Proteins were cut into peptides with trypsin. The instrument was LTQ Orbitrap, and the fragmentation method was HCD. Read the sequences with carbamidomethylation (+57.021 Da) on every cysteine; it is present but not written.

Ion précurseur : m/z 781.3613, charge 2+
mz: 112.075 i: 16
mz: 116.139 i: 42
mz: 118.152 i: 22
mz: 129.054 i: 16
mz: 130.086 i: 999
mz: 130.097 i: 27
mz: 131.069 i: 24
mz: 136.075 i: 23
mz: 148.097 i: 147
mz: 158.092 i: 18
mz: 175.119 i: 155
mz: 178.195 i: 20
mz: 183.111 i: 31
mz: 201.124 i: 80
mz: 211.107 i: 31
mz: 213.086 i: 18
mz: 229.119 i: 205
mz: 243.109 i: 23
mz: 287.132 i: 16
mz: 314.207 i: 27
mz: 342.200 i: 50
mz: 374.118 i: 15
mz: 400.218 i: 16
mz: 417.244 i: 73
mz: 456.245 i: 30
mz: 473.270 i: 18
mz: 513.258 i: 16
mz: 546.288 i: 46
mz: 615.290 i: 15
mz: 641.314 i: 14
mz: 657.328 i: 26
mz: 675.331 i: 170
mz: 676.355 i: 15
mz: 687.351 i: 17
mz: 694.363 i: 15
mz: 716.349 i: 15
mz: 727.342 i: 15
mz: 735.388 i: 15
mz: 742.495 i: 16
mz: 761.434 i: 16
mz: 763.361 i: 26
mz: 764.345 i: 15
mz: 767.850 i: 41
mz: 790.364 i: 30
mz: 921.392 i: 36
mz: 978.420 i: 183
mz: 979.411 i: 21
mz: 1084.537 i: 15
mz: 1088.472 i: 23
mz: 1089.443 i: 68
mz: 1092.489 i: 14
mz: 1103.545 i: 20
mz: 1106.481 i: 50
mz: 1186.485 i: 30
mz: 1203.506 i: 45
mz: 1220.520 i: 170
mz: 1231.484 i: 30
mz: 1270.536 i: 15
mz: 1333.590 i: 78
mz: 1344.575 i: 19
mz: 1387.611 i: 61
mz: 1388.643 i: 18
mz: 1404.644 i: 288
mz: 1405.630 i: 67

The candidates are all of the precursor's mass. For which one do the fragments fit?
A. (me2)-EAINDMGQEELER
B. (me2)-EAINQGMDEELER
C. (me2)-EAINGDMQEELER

Answer: B, (me2)-EAINQGMDEELER. Tally of matched b and y ions: 12 for A, 16 for B and 13 for C.

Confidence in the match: good
Ions assigned:
| m/z | ion |
|---|---|
| 130.086 | a1 |
| 158.092 | y1-NH3 |
| 175.119 | y1 |
| 201.124 | a2 |
| 211.107 | b2-H2O |
| 229.119 | b2 |
| 243.109 | internal NQ |
| 287.132 | y2-NH3 |
| 314.207 | a3 |
| 342.200 | b3 |
| 374.118 | internal DEE |
| 400.218 | y3-NH3 |
| 417.244 | y3 |
| 456.245 | b4 |
| 546.288 | y4 |
| 641.314 | b6 |
| 657.328 | y5-H2O |
| 675.331 | y5 |
| 790.364 | y6 |
| 921.392 | y7 |
| 978.420 | y8 |
| 1088.472 | y9-H2O |
| 1089.443 | y9-NH3 |
| 1106.481 | y9 |
| 1203.506 | y10-NH3 |
| 1220.520 | y10 |
| 1333.590 | y11 |
| 1387.611 | b12 |
| 1404.644 | y12 |